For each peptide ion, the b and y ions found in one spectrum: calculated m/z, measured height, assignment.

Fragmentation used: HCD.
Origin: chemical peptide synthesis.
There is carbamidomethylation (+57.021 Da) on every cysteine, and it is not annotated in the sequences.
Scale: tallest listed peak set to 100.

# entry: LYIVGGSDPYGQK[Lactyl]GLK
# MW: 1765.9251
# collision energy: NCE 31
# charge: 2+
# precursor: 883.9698
ProductMz int       ion
147.113   7.95      y1
260.197   0.49      y2
277.155   100.00    b2
317.218   6.16      y3
390.239   26.86     b3
481.769   1.83      y8++
489.307   1.10      b4
517.334   10.31     y4
539.282   1.75      y9++
546.329   0.62      b5
582.798   0.18      y10++
603.350   0.68      b6
639.820   1.39      y12++
645.393   1.94      y5
689.354   0.59      y13++
827.428   0.15      y15++
865.478   1.52      y7
962.531   36.45     y8
1065.525  0.08      b10
1077.557  3.02      y9
1164.589  3.13      y10
1221.611  4.15      y11
1278.632  14.15     y12
1377.701  5.60      y13
1490.785  1.10      y14
$$$$

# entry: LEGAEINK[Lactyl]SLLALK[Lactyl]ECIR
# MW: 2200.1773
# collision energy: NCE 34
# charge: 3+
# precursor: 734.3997
ProductMz int       ion
175.119   100.00    y1
243.134   64.16     b2
288.203   27.00     y2
300.155   25.42     b3
371.193   22.51     b4
464.243   23.56     b8++
500.235   27.61     b5
507.759   9.01      b9++
613.319   27.32     b6
727.362   17.09     b7
877.483   7.31      b15++
927.478   21.50     b8
1014.510  30.91     b9
1127.594  36.84     b10
1240.678  12.73     b11
1311.715  7.18      b12
$$$$

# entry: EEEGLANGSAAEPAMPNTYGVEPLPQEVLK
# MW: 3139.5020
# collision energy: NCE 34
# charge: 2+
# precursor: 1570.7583
ProductMz int       ion
259.092   13.06     b2
359.265   7.00      y3
388.135   7.86      b3
445.157   8.42      b4
488.308   13.00     y4
558.241   7.09      b5
629.278   4.64      b6
713.419   100.00    y6
743.321   4.95      b7
923.556   64.45     y8
958.411   4.82      b10
1052.599  17.91     y9
1158.491  6.49      b12
1208.688  19.78     y11
1472.800  5.79      y13
1683.895  19.70     y15
$$$$

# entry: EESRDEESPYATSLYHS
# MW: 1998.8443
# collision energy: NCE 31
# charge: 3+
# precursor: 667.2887
ProductMz int       ion
106.050   0.70      y1
122.058   0.85      y2++
243.109   100.00    y2
259.092   8.28      b2
346.124   26.37     b3
354.172   4.95      y6++
406.172   33.06     y3
471.222   1.20      y8++
481.689   1.50      b8++
502.226   4.89      b4
519.256   27.37     y4
519.748   15.45     y9++
530.215   44.56     b9++
563.264   10.91     y10++
606.288   26.22     y5
617.253   14.33     b5
647.265   1.65      b11++
697.789   0.88      b12++
707.336   43.95     y6
746.295   7.39      b6
778.373   50.00     y7
871.387   6.54      y15++
875.338   62.65     b7
941.436   44.73     y8
962.370   82.32     b8
1038.489  11.08     y9
1222.486  8.66      b10
1293.523  1.60      b11
$$$$

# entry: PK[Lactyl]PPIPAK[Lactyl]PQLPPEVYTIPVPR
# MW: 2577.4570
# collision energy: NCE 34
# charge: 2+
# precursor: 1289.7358
ProductMz int       ion
175.119   6.76      y1
272.172   6.99      y2
298.176   46.04     b2
395.229   8.23      b3
468.293   21.11     y4
492.282   5.96      b4
581.377   2.69      y5
605.366   10.55     b5
634.356   5.69      y11++
682.425   1.78      y6
702.419   2.44      b6
845.488   4.35      y7
944.556   9.59      y8
973.572   5.91      b8
987.557   6.12      y17++
1141.151  75.93     y20++
1170.652  6.49      y10
1267.704  76.51     y11
1380.789  8.12      y12
1508.847  3.03      y13
1605.900  100.00    y14
1806.016  5.76      y15
1877.053  4.13      y16
1974.106  53.61     y17
$$$$

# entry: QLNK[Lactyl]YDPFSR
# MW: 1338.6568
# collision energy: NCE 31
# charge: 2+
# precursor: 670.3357
ProductMz int       ion
175.119   54.69     y1
242.150   10.12     b2
262.151   7.19      y2
356.193   10.19     b3
492.743   1.36      y7++
506.272   100.00    y4
549.764   0.51      y8++
556.309   9.07      b4
606.306   0.79      y9++
621.299   16.50     y5
719.372   0.36      b5
784.362   23.77     y6
834.399   0.30      b6
931.452   1.63      b7
984.479   5.73      y7
1078.520  0.29      b8
1098.521  22.96     y8
1165.552  0.31      b9
1211.605  3.17      y9
$$$$

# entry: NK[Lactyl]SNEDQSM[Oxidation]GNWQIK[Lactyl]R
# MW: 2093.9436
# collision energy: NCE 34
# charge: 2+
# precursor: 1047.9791
ProductMz int       ion
175.119   44.90     y1
315.166   100.00    b2
375.235   57.52     y2
402.198   14.22     b3
488.319   33.84     y3
616.378   33.72     y4
645.284   6.29      b5
802.457   25.85     y5
916.500   6.43      y6
973.521   26.71     y7
1207.589  9.61      y9
$$$$

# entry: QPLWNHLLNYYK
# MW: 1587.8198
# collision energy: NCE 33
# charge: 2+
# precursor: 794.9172
ProductMz int       ion
147.113   84.38     y1
226.119   8.26      b2
310.176   100.00    y2
339.203   16.85     b3
473.239   43.31     y3
475.758   7.49      y7++
587.282   48.19     y4
682.362   9.77      y10++
700.366   36.40     y5
730.888   5.13      y11++
813.451   30.32     y6
950.509   42.90     y7
1064.552  42.85     y8
1250.632  22.66     y9
1363.716  21.26     y10
$$$$

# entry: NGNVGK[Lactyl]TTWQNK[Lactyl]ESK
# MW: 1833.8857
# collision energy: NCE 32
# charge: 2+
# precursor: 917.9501
ProductMz int       ion
147.113   13.12     y1
172.072   44.36     b2
234.145   21.28     y2
286.115   100.00    b3
363.187   11.38     y3
372.188   7.16      b7++
385.183   30.69     b4
442.204   10.02     b5
563.304   16.27     y4
597.293   2.39      y9++
642.321   6.95      b6
677.346   39.84     y5
725.862   1.43      y11++
805.405   42.92     y6
991.484   32.79     y7
1030.495  0.73      b9
1092.532  41.26     y8
1158.554  0.64      b10
1193.580  64.99     y9
1272.597  0.42      b11
1393.696  12.45     y10
1450.717  43.09     y11
1549.786  9.55      y12
1663.829  4.93      y13
$$$$

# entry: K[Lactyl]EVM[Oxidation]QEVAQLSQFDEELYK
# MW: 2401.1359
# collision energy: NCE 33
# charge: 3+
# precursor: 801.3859
ProductMz int       ion
147.113   30.25     y1
288.639   5.76      b4++
310.176   36.16     y2
330.166   29.57     b2
352.668   9.30      b5++
417.189   68.99     b6++
423.260   24.90     y3
429.234   33.81     b3
466.723   31.96     b7++
502.242   15.05     b8++
552.303   15.97     y4
576.270   33.15     b4
622.813   7.70      b10++
681.345   29.20     y5
704.328   30.83     b5
796.372   24.08     y6
833.371   95.41     b6
932.439   33.57     b7
943.441   65.53     y7
987.462   6.93      y16++
1003.477  29.05     b8
1071.499  24.33     y8
1131.535  18.52     b9
1158.531  100.00    y9
1244.619  6.41      b10
1271.615  35.06     y10
1399.674  7.34      y11
1470.711  7.87      y12
$$$$

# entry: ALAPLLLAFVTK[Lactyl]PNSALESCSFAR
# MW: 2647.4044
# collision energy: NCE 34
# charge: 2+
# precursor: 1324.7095
ProductMz int       ion
175.119   43.29     y1
185.128   15.15     b2
256.166   31.64     b3
353.218   26.00     b4
466.302   33.42     b5
579.386   100.00    b6
692.471   46.56     b7
763.508   35.67     b8
1202.135  26.61     b22++
$$$$

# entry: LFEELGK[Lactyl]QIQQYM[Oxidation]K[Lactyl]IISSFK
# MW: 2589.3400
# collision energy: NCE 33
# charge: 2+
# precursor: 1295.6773
ProductMz int       ion
147.113   35.28     y1
261.160   69.43     b2
294.181   24.35     y2
381.213   31.35     y3
390.202   38.60     b3
468.245   100.00    y4
519.245   43.41     b4
581.329   78.12     y5
632.329   10.85     b5
694.413   32.86     y6
894.529   76.32     y7
1017.525  16.59     b8
1041.565  12.19     y8
1204.628  20.30     y9
1332.687  16.92     y10
1460.745  14.40     y11
1573.829  12.40     y12
$$$$

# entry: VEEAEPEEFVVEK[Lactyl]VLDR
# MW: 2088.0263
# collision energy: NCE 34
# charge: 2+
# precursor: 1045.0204
ProductMz int       ion
175.119   100.00    y1
229.118   80.32     b2
290.146   13.88     y2
358.161   26.37     b3
429.198   13.10     b4
558.241   10.10     b5
702.414   16.77     y5
831.457   10.85     y6
930.525   21.66     y7
1531.800  62.74     y12
1731.880  14.53     y14
$$$$

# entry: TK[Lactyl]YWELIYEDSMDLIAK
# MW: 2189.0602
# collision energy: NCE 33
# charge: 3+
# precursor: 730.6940
ProductMz int       ion
147.113   100.00    y1
218.150   60.84     y2
302.171   62.55     b2
465.234   59.18     b3
777.417   29.88     y7
780.356   54.20     b5
892.444   42.36     y8
893.440   93.41     b6
1021.487  69.34     y9
1184.550  92.24     y10
$$$$